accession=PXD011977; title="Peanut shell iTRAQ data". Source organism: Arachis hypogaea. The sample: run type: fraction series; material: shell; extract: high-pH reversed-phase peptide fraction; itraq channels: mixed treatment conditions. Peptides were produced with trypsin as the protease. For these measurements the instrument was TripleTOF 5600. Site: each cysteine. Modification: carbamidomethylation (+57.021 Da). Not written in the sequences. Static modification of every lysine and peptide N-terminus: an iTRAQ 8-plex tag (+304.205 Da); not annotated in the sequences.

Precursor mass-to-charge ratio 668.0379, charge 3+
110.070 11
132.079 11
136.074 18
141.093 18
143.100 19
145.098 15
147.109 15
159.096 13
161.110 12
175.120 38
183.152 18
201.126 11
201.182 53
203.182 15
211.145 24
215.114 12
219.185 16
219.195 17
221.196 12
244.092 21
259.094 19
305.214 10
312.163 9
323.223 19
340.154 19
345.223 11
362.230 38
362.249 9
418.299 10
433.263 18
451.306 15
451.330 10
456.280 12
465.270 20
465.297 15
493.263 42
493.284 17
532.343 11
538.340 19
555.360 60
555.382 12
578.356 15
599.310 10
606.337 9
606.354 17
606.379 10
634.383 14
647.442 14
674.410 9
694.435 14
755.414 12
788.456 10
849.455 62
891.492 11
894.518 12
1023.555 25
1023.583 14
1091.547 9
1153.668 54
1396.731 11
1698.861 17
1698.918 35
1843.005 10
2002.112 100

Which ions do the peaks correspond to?
175.120 = y(1), 215.114 = y(2)-NH3, 305.214 = cleaved tag, 345.223 = y(3), 362.230 = b(1), 456.280 = y(8)^2, 493.284 = b(2), 538.340 = y(5)-NH3, 555.360 = y(5), 578.356 = a(3), 606.354 = b(3), 694.435 = y(6)-NH3, 755.414 = y(13)^2, 849.455 = b(5), 894.518 = y(8)-NH3, 1023.555 = y(9)-NH3, 1153.668 = y(10), 1396.731 = y(12), 2002.112 = precursor

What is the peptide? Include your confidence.
GMIQDIEAERPLIGR
Assignment confidence: 0.99

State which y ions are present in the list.
y1, y3, y5, y8, y10, y12 and y13.